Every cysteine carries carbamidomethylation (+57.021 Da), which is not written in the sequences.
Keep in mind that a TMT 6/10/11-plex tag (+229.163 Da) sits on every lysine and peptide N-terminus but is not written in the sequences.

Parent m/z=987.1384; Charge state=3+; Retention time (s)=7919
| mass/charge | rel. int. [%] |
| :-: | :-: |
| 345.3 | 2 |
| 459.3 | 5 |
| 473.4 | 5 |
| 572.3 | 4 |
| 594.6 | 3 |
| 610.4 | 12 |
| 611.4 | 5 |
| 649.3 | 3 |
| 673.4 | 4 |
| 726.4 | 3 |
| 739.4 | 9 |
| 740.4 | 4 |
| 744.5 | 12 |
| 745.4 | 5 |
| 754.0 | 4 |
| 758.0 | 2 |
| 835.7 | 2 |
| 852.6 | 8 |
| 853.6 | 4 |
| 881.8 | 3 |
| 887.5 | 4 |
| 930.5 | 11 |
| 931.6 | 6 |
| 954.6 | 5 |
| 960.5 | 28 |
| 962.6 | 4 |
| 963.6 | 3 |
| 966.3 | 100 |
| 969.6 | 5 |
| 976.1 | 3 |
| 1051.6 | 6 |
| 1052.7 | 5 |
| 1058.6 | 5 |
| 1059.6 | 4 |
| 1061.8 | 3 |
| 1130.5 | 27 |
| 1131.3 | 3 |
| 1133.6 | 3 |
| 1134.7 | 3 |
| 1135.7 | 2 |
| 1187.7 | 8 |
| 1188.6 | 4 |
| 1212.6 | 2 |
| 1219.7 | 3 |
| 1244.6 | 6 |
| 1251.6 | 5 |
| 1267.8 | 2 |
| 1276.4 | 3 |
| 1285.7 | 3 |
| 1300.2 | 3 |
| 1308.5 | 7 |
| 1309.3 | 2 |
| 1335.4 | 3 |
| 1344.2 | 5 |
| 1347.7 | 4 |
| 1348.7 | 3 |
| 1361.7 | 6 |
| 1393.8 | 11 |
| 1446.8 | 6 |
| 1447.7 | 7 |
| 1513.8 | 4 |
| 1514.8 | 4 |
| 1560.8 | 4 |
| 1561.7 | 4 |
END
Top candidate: NDITAWQECVNNSM(ox)AQLEHQAVR
Match confidence: 0.99
Competing matches: n/a
PTMs: oxidation on M14; Elemental formula: C120[13C]4H196N37[15N]O42S2; Theoretical neutral mass: 2958.3915 Da; Mass error: +0.6 ppm; Intensity explained: 40%; Bond coverage: 17 of 22; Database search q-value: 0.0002; Protein match: Pre-mRNA-splicing factor SPF27 (BCAS2, O75934); Species: Homo sapiens; Precursor neutral mass: 2958.393 Da; Order not shown by the fragments: N1-D2, S13-M14, A15-Q16, A21-R23
Fragment annotation: 744.5 [b5+], 610.4 [y5+], 930.5 [b6+], 739.4 [y6+], 1187.7 [b8+], 852.6 [y7+], 1447.7 [b10+ isotope], 1446.8 [b10+], 931.6 [b6+ isotope], 1051.6 [y9+], 1058.6 [b7+], 459.3 [b2+], 745.4 [b5+ isotope], 1052.7 [y9+ isotope], 473.4 [y4+], 611.4 [y5+ isotope], 1059.6 [b7+ isotope], 740.4 [y6+ isotope], 572.3 [b3+], 1513.8 [y13+], 1188.6 [b8+ isotope], 673.4 [b4+], 853.6 [y7+ isotope], 1561.7 [b11+ isotope], 1347.7 [b9+], 1560.8 [b11+], 962.6 [y8-H2O+], 1514.8 [y13+ isotope], 1285.7 [y11+], 1348.7 [b9+ isotope], 726.4 [b5-H2O+], 345.3 [y3+]

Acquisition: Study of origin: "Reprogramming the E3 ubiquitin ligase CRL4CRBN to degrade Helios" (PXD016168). The biological source of the sample is Homo sapiens. Enzyme: trypsin. Instrument: Orbitrap Fusion Lumos (fragmentation by CID). Fragment tolerance: 0.5 m/z.